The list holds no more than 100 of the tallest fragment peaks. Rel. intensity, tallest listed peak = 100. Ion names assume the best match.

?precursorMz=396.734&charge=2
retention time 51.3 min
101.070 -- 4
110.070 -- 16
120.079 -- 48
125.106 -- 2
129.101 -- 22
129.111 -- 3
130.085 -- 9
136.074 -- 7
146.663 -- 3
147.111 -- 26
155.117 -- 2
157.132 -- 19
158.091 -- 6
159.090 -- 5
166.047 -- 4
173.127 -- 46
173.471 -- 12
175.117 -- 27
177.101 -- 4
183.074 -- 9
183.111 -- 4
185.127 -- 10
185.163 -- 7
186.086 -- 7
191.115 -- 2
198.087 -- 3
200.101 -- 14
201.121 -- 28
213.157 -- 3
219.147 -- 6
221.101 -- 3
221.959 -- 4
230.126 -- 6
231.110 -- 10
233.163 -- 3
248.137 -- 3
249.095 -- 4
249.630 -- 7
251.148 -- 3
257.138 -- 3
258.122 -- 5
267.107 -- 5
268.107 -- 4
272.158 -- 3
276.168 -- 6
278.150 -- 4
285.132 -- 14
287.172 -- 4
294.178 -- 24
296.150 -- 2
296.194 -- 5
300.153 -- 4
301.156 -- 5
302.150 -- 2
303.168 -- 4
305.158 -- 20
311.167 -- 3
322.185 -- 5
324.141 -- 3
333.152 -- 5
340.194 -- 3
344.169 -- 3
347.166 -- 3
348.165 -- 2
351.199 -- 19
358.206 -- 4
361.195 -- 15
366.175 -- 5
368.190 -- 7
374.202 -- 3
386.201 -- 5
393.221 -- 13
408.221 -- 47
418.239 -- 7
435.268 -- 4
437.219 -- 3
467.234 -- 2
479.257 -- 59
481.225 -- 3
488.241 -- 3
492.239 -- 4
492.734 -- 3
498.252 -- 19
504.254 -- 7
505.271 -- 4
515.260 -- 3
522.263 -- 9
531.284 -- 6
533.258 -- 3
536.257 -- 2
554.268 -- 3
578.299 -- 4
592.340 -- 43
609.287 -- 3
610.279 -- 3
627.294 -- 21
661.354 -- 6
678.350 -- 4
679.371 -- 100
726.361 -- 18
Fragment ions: immonium F = 120.079, y1-H2O = 129.101, y1-NH3 = 130.085, y1 = 147.111, int LA-CO = 157.132, a2 = 173.127, b2-H2O = 183.111, int LA = 185.127, int AGG = 186.086, b2 = 201.121, int SLA = 272.158, y2-H2O = 276.168, y2 = 294.178, b3-H2O = 296.194, int AGGF = 333.152, y3 = 351.199, y4 = 408.221, y5 = 479.257, y6 = 592.340, y7-H2O = 661.354, y7 = 679.371
Leading candidate: ISLAGGFK
Estimated probability: 0.99
Elemental formula: C37H61N9O10; Monoisotopic mass: 791.4541 Da; Matched intensity: 54%; Bond coverage: 7 of 7; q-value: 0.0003; Precursor neutral mass: 791.453 Da

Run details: The sample comes from Labeo rohita. The peptides result from digestion with trypsin. Instrument: Orbitrap Fusion, HCD.